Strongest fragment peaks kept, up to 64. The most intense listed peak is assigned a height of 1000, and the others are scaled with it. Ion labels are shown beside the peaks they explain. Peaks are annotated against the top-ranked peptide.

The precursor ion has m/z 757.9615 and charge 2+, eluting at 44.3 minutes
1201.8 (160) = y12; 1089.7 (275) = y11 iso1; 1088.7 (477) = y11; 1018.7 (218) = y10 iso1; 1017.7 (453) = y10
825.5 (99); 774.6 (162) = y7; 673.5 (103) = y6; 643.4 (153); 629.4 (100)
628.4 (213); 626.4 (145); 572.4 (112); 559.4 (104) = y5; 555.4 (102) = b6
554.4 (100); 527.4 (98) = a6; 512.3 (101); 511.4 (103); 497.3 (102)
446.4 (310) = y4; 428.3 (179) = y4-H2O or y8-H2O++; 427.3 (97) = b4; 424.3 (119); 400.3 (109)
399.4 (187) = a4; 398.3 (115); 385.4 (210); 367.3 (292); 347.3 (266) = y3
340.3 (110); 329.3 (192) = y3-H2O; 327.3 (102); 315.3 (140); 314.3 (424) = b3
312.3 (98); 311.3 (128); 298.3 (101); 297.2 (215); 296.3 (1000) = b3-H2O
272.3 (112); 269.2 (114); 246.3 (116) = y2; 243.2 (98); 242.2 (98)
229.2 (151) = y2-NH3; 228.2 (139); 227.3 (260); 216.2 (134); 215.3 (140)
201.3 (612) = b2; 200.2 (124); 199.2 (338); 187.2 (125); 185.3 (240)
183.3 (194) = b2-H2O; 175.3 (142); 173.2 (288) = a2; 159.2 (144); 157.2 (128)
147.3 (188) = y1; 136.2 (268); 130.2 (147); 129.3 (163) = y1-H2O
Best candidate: ISIIAGSVTNIVTVK
Match probability: 99%
Error: +0.3 ppm | Backbone bonds with an ion: 12 of 14 | Protein: Dolichyl-diphosphooligosaccharide--protein glycosyltransferase subunit 2 (LOC412045, A0A7M7LQ41) | Location: 382-396 | Organism: Apis mellifera | Measured neutral mass: 1513.908 Da | Order not shown by the fragments: I1-S2, S7-V8

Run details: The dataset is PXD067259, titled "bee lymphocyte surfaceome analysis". Taxon: Apis mellifera. The protein sample was treated with trypsin for digestion. Acquired on Orbitrap Exploris 240 with HCD. The fragment scans are low resolution (about ±0.5 m/z).